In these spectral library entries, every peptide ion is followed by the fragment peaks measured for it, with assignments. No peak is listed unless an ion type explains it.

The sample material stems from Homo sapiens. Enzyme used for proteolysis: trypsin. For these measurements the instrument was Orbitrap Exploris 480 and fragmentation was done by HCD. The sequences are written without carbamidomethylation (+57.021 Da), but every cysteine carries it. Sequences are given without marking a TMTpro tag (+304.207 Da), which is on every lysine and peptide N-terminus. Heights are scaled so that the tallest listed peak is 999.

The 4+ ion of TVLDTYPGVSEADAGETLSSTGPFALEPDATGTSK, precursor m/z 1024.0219
136.076 325 immonium Y, 155.082 269 PG internal, 185.092 43 PD-28 internal, 187.071 57 AD internal
213.087 186 PD internal, 217.082 76 DT internal, 217.134 83 PF-28 internal, 245.129 72 PF internal
254.150 137 PGV internal, 270.109 67 SEA-18 internal, 284.124 133 PDA internal, 288.119 85 SEA internal
302.150 75 GPF internal, 305.215 56 intact tag, 316.166 124 PFA internal, 341.182 76 PGVS internal
373.188 56 GPFA internal, 385.170 45 PDAT internal, 403.146 45 SEAD internal, 406.262 116 b(1)
451.320 256 y(1), 470.224 80 PGVSE internal, 505.331 176 b(2), 531.792 56 y(8)-18^2+
538.352 346 y(2), 540.797 139 y(8)^2+, 541.262 80 PGVSEA internal, 558.293 47 PFALE internal
618.415 200 b(3), 639.400 164 y(3), 678.411 50 y(4)-18, 696.422 361 y(4)
733.442 408 b(4), 797.470 209 y(5), 816.479 233 b(5)-18, 834.490 544 b(5)
868.507 168 y(6), 969.559 211 a(6), 979.543 311 b(6)-18, 983.534 60 y(7)
997.554 999 b(6), 1062.576 150 y(8)-18, 1080.587 755 y(8), 1151.628 108 b(8)
1191.618 76 y(9)-18, 1209.629 112 y(9), 1250.697 184 b(9), 1322.713 68 y(10)
Reliability: almost certain, 99%

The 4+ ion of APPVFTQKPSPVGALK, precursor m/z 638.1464
120.081 660 immonium F, 157.097 68 VG internal, 167.081 58 PS-18 internal, 169.133 237 PV-28 internal
185.092 85 PS internal, 197.128 83 PV internal, 221.128 41 FT-28 internal, 230.113 58 TQ internal
231.112 49 FT-18 internal, 249.123 49 FT internal, 254.150 66 PVG internal, 294.181 41 PPV internal
305.214 452 intact tag, 325.187 56 PVGA internal, 348.256 85 a(1), 376.251 999 b(1)
381.213 33 PSPV internal, 441.249 43 PPVF internal, 444.795 72 y(6)^2+, 451.320 472 y(1)
473.304 130 b(2), 530.363 25 KP internal, 561.368 83 QK internal, 564.404 212 y(2)
635.442 75 y(3), 641.430 85 a(4), 662.416 93 TQK internal, 669.425 519 b(4)
692.462 386 y(4), 739.454 130 b(8)^2+, 752.989 29 y(9)^2+, 791.530 62 y(5)
809.484 50 FTQK internal, 816.493 93 b(5), 888.583 135 y(6), 917.542 34 b(6)
975.619 27 y(7), 1072.669 139 y(8)
Reliability: almost certain, 99%